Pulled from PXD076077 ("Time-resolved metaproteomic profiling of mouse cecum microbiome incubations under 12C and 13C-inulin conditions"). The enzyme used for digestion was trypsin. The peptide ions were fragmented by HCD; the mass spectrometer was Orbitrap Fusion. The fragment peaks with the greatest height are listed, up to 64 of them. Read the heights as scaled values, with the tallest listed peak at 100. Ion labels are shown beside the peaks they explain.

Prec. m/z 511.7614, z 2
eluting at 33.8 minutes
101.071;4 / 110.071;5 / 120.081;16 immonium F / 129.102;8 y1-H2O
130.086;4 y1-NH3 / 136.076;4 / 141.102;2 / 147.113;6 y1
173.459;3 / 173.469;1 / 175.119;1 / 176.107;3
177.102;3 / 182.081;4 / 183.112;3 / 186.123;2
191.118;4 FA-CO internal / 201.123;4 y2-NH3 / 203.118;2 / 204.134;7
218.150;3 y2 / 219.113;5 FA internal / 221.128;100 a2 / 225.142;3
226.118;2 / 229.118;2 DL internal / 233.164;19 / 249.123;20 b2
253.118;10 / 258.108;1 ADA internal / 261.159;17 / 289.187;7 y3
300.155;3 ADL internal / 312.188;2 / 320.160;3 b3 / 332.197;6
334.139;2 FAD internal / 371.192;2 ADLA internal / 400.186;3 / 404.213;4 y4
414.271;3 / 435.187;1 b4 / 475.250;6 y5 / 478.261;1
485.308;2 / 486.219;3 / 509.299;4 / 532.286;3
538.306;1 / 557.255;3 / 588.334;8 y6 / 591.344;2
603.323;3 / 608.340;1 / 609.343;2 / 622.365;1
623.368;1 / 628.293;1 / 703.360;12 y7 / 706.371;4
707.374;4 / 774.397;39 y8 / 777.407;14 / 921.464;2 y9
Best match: TFADLADAAK
Confidence: very high, 99%
Also possible: n/a
PTMs: none
Formula: C45H71N11O16
Monoisotopic mass: 1021.5080 Da
Error: +0.2 ppm
Matched intensity: 62%
Measured neutral mass: 1021.508 Da
Residues the ladder does not order: none